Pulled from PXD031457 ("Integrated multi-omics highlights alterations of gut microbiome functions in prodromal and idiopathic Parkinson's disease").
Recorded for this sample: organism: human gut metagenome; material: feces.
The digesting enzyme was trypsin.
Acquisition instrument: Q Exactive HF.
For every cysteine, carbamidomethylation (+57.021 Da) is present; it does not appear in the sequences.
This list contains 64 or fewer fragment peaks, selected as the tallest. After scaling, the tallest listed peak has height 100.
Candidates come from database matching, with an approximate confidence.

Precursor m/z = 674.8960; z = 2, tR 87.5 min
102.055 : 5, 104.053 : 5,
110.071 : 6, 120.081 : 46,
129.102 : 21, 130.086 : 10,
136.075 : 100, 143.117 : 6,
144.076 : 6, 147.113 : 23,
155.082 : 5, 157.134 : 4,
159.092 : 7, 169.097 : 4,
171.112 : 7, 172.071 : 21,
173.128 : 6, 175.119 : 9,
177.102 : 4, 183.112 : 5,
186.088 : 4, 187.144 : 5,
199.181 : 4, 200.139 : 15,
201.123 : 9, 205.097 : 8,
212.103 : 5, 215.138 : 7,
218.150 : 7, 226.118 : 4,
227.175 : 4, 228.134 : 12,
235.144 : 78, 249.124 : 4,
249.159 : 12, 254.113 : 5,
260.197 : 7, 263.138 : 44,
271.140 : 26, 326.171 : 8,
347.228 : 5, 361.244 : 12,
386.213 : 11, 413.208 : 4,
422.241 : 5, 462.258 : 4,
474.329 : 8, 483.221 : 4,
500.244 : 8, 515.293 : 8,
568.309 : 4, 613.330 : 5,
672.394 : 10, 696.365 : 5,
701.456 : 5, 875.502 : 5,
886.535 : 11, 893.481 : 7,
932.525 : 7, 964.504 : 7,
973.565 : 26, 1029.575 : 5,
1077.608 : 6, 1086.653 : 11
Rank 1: VYLSGQNLLTIK - weak; or VYLSGQNLLTLK - weak
The sequence fits with Ile and with Leu.
Precursor neutral mass: 1347.777 Da
Ions assigned, assuming the first:
Imm-Y 136.075
a2 235.144
b2 263.138
y9 973.565
y1 147.113
y1-H2O 129.102
internal NL-CO 200.139
internal NL 228.134
y3 361.244
y8 886.535
y10 1086.653
y1-NH3 130.086
internal LS 201.123
y4 474.329
internal LT 215.138
y2 260.197
internal LS-CO 173.128
y6 701.456
internal LT-CO 187.144
internal LS-H2O 183.112
internal LL 227.175
internal LL-CO 199.181
internal GQ 186.088